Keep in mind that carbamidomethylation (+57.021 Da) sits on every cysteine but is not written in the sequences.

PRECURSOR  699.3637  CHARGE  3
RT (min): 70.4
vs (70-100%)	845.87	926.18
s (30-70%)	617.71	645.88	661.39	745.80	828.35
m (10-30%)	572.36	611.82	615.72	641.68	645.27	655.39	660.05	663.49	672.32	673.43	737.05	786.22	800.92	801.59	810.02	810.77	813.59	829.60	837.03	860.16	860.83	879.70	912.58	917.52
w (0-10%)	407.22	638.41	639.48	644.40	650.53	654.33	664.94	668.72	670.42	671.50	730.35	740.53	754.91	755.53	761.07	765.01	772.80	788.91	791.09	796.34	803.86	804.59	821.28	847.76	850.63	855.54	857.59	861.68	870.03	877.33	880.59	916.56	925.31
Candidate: DMCAEFLCKKLKIQSPK
Certainty: secure, 99%
Also possible: none
Modified residues: only the fixed ones | Backbone bonds with an ion: 8 of 16 | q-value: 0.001 | Organism: Schizosaccharomyces pombe | Neutral mass: 2095.069 Da
What each peak is:
* 572.36 = y5
* 813.59 = y7 +LK
* 615.72 = y10^2+ +CKK
* 745.80 = y12^2+ +FL
* 810.02 = y13^2+ +E
* 845.87 = y14^2+ +A
* 617.71 = y15^3+ +C
* 661.39 = y16^3+ +M

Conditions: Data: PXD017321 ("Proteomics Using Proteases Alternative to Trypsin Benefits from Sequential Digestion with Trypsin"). Taxonomy: Schizosaccharomyces pombe OY26. The sample: strain: oy26; material: whole cell lysate; extract: in-gel digest with AspN. The digesting enzyme was Asp-N. The instrument in this experiment was LTQ Orbitrap Elite; ions were fragmented by CID. Expect fragment mass errors of up to 0.5 m/z.